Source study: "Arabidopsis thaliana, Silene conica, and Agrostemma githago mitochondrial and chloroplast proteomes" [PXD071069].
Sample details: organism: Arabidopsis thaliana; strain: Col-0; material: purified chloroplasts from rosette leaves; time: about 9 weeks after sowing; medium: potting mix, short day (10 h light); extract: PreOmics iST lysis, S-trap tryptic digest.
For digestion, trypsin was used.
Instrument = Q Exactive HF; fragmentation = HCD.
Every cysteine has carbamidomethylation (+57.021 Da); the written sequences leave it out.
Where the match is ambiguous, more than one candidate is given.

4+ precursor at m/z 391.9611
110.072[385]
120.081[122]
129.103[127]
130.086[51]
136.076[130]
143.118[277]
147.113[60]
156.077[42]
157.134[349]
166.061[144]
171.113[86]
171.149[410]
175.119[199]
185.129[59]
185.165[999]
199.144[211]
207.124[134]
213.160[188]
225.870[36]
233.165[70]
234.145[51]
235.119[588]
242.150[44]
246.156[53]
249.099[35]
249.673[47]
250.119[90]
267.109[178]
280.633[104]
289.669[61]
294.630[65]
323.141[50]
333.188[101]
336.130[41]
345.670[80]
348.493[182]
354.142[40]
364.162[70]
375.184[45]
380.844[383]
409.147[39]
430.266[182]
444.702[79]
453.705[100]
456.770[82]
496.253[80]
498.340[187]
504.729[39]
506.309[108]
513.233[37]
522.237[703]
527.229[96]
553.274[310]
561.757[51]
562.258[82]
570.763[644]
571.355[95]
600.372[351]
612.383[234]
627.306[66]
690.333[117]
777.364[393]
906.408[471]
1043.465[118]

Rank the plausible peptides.
LVVLPHESHGYSAR - 0.99

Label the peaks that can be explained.
185.165 = a2+ | 522.237 = y9++ | 570.763 = y10++ | 235.119 = int PH | 906.408 = y8+ | 171.149 = int VV-CO | 777.364 = y7+ | 110.072 = imm. H | 380.844 = y10+++ | 553.274 = y5+ | 199.144 = int VV | 175.119 = y1+ | 213.160 = b2+ | 348.493 = y9+++ | 267.109 = int HE | 207.124 = int PH-CO | 136.076 = imm. Y | 1043.465 = y9+ | 690.333 = y6+ | 333.188 = y3+ | 453.705 = y8++ | 345.670 = y6++ | 496.253 = y4+ | 444.702 = y8-H2O++ | 364.162 = int PHE | 627.306 = y11++ | 246.156 = y2+ | 561.757 = y10-H2O++ | 336.130 = int HES-H2O | 354.142 = int HES | 513.233 = y9-H2O++ | 249.099 = int HE-H2O

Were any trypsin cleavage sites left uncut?
No missed sites.

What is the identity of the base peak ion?
Ion: a2+. m/z: 185.165. Corresponds to the first 2 residues (LV), charge 1+, minus CO.

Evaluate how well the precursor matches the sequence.
Theory gives m/z 391.9612; the error is then -0.3 ppm.

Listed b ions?
b2.